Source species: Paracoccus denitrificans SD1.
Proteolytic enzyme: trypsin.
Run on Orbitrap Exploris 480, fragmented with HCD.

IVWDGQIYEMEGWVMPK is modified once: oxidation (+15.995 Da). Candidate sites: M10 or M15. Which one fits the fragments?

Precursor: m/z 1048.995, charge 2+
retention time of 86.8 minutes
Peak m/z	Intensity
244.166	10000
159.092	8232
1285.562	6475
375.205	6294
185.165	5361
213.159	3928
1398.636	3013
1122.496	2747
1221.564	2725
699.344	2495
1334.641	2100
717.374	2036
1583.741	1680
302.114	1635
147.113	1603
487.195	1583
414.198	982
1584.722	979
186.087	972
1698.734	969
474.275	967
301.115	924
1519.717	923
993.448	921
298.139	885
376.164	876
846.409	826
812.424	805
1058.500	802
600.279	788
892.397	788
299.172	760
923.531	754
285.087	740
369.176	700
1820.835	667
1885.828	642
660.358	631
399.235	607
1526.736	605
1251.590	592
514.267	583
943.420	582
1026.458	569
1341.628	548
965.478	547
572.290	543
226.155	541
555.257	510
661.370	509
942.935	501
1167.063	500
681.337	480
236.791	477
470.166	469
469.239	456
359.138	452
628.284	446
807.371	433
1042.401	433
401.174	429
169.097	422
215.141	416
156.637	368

site: M10 | peptide: IVWDGQIYEM(ox)EGWVMPK. y3+ at 375.205, y4+ at 474.275 and y6+ at 717.374 can be explained by M10 but not by M15.

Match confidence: very strong
Labelled peaks:
147.113 y1+ +K
244.166 y2+ +P
375.205 y3+ +M
474.275 y4+ +V
660.358 y5+ +W
717.374 y6+ +G
846.409 y7+ +E
993.448 y8+ +M(ox)
1122.496 y9+ +E
1285.562 y10+ +Y
1398.636 y11+ +I
1583.741 y13+ +GQ
1698.734 y14+ +D
942.935 y15++ +W
213.159 b2+ +IV
399.235 b3+ +W
514.267 b4+ +D
699.344 b6+ +GQ
812.424 b7+ +I
1251.590 b10+ +YEM(ox)
226.155 y2-H2O+
1058.500 y9-CH4SO+
1221.564 y10-CH4SO+
1334.641 y11-CH4SO+
1519.717 y13-CH4SO+
1820.835 y15-CH4SO+
681.337 b6-H2O+
185.165 a2+
186.087 internal-GQ
299.172 internal-GQI
301.115 internal-DGQ
302.114 internal-WD
414.198 internal-DGQI
487.195 internal-WDGQ
159.092 Imm-W